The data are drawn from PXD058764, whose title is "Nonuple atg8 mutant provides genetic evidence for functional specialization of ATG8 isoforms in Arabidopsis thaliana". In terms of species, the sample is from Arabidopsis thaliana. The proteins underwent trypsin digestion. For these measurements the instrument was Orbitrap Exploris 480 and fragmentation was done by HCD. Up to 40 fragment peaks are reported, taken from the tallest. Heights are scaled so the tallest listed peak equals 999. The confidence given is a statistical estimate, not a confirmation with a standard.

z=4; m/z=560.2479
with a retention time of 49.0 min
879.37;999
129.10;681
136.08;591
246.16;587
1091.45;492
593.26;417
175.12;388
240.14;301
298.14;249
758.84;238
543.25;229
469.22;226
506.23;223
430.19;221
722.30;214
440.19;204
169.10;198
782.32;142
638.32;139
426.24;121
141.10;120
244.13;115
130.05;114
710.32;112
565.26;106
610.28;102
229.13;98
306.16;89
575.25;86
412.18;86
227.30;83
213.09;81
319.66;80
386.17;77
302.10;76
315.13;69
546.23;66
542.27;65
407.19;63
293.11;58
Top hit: KDGEYEPAEKPDPDT[-18.0106]DYMR, 40%; alternatively KDGEYEPAEKPDPD[-18.0106]TDYMR, 25%; alternatively KDGEYEPAEKPDPDTD[-18.0106]YMR, 25%
Ion assignments (first sequence): imm(Y) (136.08), internal PA-CO (141.10), internal PA (169.10), y1 (175.12), internal PD (213.09), b2 (244.13), internal EY (293.11), internal EPA (298.14), internal DGE (302.10), y2 (306.16), b4-H2O (412.18), internal PAEK (426.24), b4 (430.19), y7²⁺ (440.19), y3 (469.22), y13³⁺ (506.23), y9²⁺ (546.23), b10-H2O²⁺ (565.26), b5-H2O (575.25), b5 (593.26), y10²⁺ (610.28), internal PAEKPD (638.32), y12²⁺ (710.32), b6 (722.30), y13²⁺ (758.84), y6 (782.32), y7 (879.37), y9 (1091.45)